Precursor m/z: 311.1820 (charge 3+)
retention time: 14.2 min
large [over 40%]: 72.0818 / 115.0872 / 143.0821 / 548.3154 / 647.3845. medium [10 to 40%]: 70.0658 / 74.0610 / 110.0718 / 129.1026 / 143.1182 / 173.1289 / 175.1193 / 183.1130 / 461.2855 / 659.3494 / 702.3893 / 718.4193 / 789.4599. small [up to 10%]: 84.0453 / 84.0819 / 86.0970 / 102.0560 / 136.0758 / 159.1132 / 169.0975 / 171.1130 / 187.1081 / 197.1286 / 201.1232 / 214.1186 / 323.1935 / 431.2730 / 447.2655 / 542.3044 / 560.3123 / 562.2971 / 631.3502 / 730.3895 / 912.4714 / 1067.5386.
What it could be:
  AAAAVSSAKR, probability 0.99
Formula: C38H70N14O13
Explained intensity: 67%
Source protein: 5-formyltetrahydrofolate cyclo-ligase (MTHFS, P49914)
Annotated peaks: Imm-V 72.08, Imm-K-NH3 84.08, a2 115.09, b2 143.08, internal AV-CO 143.12, internal VS-CO 159.11, internal VS-H2O 169.10, internal AV 171.11, y1 175.12, internal VS 187.11, b3 214.12, y4 461.29, y5 548.32, y6 647.38, y7 718.42, y8 789.46

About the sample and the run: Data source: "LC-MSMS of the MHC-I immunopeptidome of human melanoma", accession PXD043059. The sample originates from Homo sapiens. The analysis was done without digesting the sample with a protease. Which instrument? orbitrap.